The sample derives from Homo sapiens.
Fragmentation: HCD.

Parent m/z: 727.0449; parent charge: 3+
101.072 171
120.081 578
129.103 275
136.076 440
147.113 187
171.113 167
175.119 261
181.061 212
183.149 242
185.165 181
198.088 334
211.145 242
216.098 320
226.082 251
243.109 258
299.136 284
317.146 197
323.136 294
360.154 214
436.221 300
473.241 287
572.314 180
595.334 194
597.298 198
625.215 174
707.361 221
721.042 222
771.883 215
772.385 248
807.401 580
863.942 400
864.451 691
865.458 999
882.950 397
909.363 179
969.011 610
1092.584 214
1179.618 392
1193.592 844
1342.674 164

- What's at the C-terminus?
  R = arginine.

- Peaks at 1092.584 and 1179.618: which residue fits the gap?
  Between the peaks lies a gap of 87.034, matching serine (S), for which the residue mass is 87.032.

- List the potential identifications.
  QNPLLAEAYSNLGNVYKER (confidence 0.99)

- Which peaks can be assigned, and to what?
  * 101.072 = a1
* 136.076 = imm Y
* 171.113 = int LG
* 175.119 = y1
* 183.149 = int PL-CO
* 211.145 = int PL
* 226.082 = b2-NH3
* 243.109 = b2
* 323.136 = b3-NH3
* 436.221 = b4-NH3
* 707.361 = y12²⁺
* 721.042 = parent-H2O³⁺
* 771.883 = y13²⁺
* 772.385 = y13²⁺ M+1
* 807.401 = y14²⁺
* 863.942 = y15²⁺
* 864.451 = y15²⁺ M+1
* 865.458 = y7
* 969.011 = y17²⁺
* 1092.584 = y9
* 1179.618 = y10
* 1342.674 = y11

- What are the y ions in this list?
  y1, y7, y9, y10, y11, y12, y13, y14, y15 and y17.

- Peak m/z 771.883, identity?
  That's y13²⁺ at m/z 771.883, in other words the last 13 residues (EAYSNLGNVYKER), charge 2+.